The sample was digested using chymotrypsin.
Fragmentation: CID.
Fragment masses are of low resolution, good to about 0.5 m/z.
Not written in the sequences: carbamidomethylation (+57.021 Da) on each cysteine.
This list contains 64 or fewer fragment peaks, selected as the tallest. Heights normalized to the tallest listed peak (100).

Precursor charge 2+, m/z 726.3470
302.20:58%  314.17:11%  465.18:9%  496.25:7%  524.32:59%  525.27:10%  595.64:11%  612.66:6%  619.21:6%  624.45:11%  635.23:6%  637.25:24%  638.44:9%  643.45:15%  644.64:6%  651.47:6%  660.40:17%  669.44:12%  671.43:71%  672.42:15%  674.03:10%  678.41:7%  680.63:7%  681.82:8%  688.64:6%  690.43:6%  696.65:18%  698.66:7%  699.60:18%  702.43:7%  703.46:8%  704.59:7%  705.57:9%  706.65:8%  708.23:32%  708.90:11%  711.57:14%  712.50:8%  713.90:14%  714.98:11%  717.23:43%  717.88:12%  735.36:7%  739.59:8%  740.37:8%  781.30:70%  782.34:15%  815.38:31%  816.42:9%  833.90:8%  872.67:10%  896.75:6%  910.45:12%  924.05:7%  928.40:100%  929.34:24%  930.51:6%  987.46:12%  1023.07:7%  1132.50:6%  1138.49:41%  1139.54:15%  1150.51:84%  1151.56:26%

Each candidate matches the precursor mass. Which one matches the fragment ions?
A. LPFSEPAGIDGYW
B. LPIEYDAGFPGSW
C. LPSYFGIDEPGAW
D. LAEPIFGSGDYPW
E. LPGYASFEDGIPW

D fits best. Count of matched b and y ions: 2 for A, 0 for B, 1 for C, 13 for D and 2 for E.

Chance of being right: 99%
Ions assigned: y8 = 928.40, b11 = 1150.51, b6 = 671.43, y7 = 781.30, b5 = 524.32, y2 = 302.20, precursor-H2O++ = 717.23, y10 = 1138.49, b8 = 815.38, b11 13C = 1151.56, y8 13C = 929.34, y5 = 637.25, y10 13C = 1139.54, b6 13C = 672.42, y7 13C = 782.34, b10 = 987.46, b3 = 314.17, b5 13C = 525.27, y3 = 465.18, b8 13C = 816.42, y5 13C = 638.44, a5 = 496.25, b11-H2O = 1132.50, y5-H2O = 619.21